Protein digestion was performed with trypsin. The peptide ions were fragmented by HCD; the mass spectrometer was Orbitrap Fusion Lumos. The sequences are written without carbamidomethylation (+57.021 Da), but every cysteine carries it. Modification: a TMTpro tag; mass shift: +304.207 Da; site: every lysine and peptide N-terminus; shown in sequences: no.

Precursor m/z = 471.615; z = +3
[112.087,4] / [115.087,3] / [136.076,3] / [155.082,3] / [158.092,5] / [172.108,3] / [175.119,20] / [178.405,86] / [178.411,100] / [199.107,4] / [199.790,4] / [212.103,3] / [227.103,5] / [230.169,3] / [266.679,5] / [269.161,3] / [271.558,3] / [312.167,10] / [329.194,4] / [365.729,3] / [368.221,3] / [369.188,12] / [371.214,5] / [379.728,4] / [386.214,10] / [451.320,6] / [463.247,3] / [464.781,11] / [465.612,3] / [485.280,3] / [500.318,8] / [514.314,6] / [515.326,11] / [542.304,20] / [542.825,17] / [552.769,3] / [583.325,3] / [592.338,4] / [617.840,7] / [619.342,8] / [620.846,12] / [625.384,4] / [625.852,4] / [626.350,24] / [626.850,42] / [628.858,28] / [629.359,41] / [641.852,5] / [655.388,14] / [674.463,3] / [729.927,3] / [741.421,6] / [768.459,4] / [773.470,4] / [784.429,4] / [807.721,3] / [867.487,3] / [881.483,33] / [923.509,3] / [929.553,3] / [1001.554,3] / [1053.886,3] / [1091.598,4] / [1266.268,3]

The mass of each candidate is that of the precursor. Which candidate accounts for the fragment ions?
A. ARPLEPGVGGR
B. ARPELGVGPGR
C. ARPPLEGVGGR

B - ARPELGVGPGR. Matched b and y fragment ions: 5 for A, 13 for B and 4 for C.

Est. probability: 99%
Identified fragments:
y(9)+ 881.48
y(6)+ 542.30
y(1)+ 175.12
b(8)++ 542.83
y(7)+ 655.39
y(4)-NH3+ 369.19
b(2)-NH3+ 515.33
b(6)++ 464.78
y(4)+ 386.21
y(3)-NH3+ 312.17
b(4)-NH3+ 741.42
b(7)++ 514.31
y(1)-NH3+ 158.09
b(2)++ 266.68
b(4)-NH3++ 371.21
b(4)++ 379.73
y(3)+ 329.19
y(8)+ 784.43
imm. R-NH3 112.09
y(5)+ 485.28
internal GPG 212.10
precursor-H2O+++ 465.61